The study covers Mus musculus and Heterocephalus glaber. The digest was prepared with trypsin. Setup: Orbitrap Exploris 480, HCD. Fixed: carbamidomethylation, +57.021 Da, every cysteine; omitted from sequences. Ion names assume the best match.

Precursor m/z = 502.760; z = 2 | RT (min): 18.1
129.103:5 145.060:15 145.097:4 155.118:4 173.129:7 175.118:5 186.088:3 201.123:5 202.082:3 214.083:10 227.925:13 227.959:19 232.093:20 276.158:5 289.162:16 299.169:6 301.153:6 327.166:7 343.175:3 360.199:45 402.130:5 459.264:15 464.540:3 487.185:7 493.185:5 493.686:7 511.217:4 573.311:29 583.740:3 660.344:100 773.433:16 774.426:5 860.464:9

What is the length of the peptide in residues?
11 residues.

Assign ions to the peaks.
y1 = 175.12; y3 = 289.16; y4 = 360.20; y5 = 459.26; y6 = 573.31; y7 = 660.34; y8 = 773.43; y9 = 860.46; b2 = 145.06; b3 = 232.09; y4-NH3 = 343.18; b3-H2O = 214.08; b4-H2O = 327.17; int. SL-CO = 173.13; int. AGG = 186.09; int. SL = 201.12; int. SN = 202.08; int. SNV = 301.15

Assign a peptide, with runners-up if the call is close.
SGSLSNVAGGR
Probability correct: 99%
Competing matches: none close

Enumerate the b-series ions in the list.
b2 and b3.